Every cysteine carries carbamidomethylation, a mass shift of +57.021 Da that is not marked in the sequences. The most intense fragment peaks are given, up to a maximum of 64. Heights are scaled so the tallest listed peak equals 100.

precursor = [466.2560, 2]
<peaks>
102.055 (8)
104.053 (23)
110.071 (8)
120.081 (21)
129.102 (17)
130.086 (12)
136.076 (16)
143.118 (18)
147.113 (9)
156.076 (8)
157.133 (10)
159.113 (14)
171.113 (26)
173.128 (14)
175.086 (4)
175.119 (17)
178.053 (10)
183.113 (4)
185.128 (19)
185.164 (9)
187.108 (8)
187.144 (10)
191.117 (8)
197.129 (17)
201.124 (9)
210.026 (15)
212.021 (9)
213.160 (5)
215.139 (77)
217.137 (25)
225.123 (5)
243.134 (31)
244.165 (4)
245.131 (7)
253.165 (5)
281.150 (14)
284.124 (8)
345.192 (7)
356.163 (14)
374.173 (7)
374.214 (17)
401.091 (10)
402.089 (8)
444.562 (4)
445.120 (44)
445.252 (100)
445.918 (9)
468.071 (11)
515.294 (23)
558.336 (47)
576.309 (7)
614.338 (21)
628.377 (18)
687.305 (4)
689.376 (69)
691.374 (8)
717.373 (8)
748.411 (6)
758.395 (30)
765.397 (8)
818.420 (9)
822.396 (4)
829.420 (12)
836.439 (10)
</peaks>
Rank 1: EIMIAAQR
Certainty: high
Molecular formula: C39H70N12O12S
Error: +1.9 ppm
Matched intensity: 46%
Taxon: Rattus norvegicus
Measured neutral mass: 930.497 Da
Order not fixed by the main ion series: E1-I2, A6-Q7
Fragment annotation: a1 = 102.055, immonium M = 104.053, int IA-CO = 157.133, y1 = 175.119, int IA = 185.128, a2 = 215.139, int IM-CO = 217.137, b2-H2O = 225.123, b2 = 243.134, int IM = 245.131, y6 2+ = 345.192, b3-H2O = 356.163, b3 = 374.173, y3 = 374.214, y4 = 445.252, y5 = 558.336, y6 = 689.376

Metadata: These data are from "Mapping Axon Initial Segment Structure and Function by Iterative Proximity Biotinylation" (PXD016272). The sample originates from Rattus norvegicus. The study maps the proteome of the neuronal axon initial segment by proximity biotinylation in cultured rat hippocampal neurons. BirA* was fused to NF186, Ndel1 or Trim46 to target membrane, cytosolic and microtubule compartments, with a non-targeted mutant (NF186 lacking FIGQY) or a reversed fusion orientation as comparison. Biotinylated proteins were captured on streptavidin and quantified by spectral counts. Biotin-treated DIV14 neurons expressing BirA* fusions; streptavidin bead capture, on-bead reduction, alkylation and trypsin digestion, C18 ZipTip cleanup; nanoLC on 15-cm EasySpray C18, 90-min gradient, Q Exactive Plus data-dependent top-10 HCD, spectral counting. Sample details: strain: Sprague-Dawley; material: primary hippocampal neurons; extract: streptavidin pull-down of biotinylated proteins. Cleaved with trypsin. Precursor fragmentation: HCD.